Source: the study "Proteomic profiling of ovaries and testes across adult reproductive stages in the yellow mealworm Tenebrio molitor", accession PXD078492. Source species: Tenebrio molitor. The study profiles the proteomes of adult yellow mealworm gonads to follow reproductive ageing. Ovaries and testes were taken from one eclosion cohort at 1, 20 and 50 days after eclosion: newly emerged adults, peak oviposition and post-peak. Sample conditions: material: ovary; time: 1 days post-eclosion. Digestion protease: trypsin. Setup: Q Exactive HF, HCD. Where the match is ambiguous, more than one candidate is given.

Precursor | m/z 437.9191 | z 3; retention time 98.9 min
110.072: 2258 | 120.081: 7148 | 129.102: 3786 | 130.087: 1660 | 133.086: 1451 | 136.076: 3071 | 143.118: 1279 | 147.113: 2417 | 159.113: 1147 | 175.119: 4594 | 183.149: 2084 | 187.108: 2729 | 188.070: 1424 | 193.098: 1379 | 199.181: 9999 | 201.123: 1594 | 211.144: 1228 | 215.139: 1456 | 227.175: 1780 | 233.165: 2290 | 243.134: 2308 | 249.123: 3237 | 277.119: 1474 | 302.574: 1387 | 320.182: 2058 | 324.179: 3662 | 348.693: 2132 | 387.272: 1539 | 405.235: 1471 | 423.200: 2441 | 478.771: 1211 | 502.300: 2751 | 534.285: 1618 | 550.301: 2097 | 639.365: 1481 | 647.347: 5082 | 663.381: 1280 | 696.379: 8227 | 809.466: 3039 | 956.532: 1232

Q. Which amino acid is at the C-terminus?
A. Arginine, i.e. R.

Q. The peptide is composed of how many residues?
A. It contains 11 residues.

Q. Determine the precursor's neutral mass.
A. The m/z less the proton mass (1.00728), all multiplied by 3, is 1310.735 Da.

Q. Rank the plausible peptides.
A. {"LLEFLGHDVLR": "99%"}

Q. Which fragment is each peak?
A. 199.181 (a(2)), 696.379 (y(6)), 120.081 (immonium F), 175.119 (y(1)), 249.123 (internal EF-CO), 809.466 (y(7)), 502.300 (y(4)), 423.200 (internal LGHD), 243.134 (internal LE), 110.072 (immonium H), 348.693 (y(6)++), 320.182 (y(5)++), 227.175 (b(2)), 534.285 (y(9)-H2O++), 387.272 (y(3)), 277.119 (internal EF), 405.235 (y(7)++), 215.139 (internal LE-CO), 956.532 (y(8)), 478.771 (y(8)++)

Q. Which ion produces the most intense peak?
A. mz=199.181; ion=a(2); description=the first 2 residues (LL), charge 1+, minus CO

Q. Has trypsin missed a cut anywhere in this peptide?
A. Missed cleavages: none.